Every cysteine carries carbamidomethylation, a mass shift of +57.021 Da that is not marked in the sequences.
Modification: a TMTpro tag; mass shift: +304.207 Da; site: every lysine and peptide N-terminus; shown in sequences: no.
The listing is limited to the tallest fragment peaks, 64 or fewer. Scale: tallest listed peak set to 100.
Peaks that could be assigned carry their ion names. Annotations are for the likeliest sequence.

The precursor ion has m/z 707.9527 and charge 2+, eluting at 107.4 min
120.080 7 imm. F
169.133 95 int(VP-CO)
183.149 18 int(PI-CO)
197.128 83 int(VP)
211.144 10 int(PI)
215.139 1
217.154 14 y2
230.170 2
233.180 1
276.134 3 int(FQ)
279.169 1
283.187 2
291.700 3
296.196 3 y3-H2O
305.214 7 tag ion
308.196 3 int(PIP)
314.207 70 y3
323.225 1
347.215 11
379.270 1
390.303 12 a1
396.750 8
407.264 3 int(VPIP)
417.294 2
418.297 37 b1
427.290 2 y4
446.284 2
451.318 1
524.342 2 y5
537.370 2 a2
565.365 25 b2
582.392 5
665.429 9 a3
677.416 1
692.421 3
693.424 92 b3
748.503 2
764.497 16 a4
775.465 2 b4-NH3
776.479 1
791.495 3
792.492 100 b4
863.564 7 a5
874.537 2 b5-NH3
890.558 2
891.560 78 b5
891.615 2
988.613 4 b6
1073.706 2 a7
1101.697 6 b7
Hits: {"IFQVVPIPVV": "99%"}
Modified residues: only the fixed ones | Precursor mass error: -0.8 ppm | Matched intensity: 93% | Bond coverage: 8 of 9 | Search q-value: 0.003 | Organism: Homo sapiens | Order not fixed by the main ion series: none

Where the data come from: Origin (species): Homo sapiens. The proteins had been digested by trypsin. Peptides were fragmented with HCD and the spectra were recorded on Orbitrap Exploris 480.